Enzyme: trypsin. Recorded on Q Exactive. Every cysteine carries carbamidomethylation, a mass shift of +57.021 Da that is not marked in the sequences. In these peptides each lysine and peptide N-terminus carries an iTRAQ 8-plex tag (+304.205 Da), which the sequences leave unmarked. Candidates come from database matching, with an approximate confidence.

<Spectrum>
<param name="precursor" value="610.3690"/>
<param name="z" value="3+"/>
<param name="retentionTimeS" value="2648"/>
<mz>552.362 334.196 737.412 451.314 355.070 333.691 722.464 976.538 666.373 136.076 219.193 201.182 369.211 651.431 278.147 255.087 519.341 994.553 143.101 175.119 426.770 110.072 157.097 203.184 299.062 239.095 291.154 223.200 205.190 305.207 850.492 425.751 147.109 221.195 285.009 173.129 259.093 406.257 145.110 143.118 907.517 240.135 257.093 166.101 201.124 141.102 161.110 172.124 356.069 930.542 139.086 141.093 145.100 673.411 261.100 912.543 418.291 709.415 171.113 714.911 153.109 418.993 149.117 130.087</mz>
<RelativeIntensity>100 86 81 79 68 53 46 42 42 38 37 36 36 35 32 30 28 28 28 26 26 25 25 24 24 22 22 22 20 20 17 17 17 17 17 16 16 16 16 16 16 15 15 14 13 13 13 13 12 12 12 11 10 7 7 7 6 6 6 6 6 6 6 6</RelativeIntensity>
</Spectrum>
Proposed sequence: TLM[Oxidation]ALGSLAVTK
Estimated probability: 0.99
Modified residues: oxidation on M3
Chemical formula: C67[13C]14H145N19[15N]2O23S
Precursor error: -5.5 ppm
Matched intensity: 34%
Cleavages seen: 11 of 11
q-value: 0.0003
Neutral mass: 1828.085 Da
Order taken from the database: none
Fragment matches: b1 = 406.257, y1 = 451.314, b2 = 519.341, y2 = 552.362, y3 = 651.431, b3 = 666.373, b4-CH4SO = 673.411, a4 = 709.415, y4 = 722.464, b4 = 737.412, b5 = 850.492, b6 = 907.517, b7-H2O = 976.538, b7 = 994.553